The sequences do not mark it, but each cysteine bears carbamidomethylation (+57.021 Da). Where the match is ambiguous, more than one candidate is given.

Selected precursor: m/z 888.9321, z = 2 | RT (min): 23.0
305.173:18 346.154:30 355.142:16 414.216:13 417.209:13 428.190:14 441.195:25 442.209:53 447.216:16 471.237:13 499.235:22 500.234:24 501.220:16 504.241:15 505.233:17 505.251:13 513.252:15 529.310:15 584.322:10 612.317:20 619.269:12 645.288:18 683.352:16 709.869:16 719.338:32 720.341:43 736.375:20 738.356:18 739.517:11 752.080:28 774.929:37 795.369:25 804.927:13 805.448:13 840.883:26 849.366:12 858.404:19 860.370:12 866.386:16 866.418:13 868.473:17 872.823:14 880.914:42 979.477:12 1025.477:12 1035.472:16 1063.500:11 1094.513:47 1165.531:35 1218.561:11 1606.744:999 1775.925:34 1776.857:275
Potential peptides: {"GIPCAIADIFSQGGEGGK": "99%"}
Modified residues: only the fixed ones
Molecular formula: C76H121N21O26S
Theoretical neutral mass: 1775.8512 Da
Bonds covered: 10 of 17
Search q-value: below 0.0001
Protein: Formate--tetrahydrofolate ligase (fhs, B2UN63)
Location: 402-419
Organism: Akkermansia muciniphila
Neutral mass: 1775.850 Da
Fragment ions:
447.216,y5
504.241,y6
719.338,y8
866.386,y9
979.477,y10
1094.513,y11
1165.531,y12
1606.744,y16
428.190,b4
499.235,b5
612.317,b6
683.352,b7
849.366,y9-NH3
795.369,y16-NH3++
471.237,a5
584.322,a6
1776.857,parent
442.209,internal IPCA

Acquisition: Species sampled: Akkermansia muciniphila ATCC BAA-835. Recorded for this sample: strain: ATCC BAA-835; treatment: monoculture; medium: BHI base medium; material: cell pellet; time: 24 h. Enzymatic digestion was performed using trypsin. The data come from timsTOF Pro.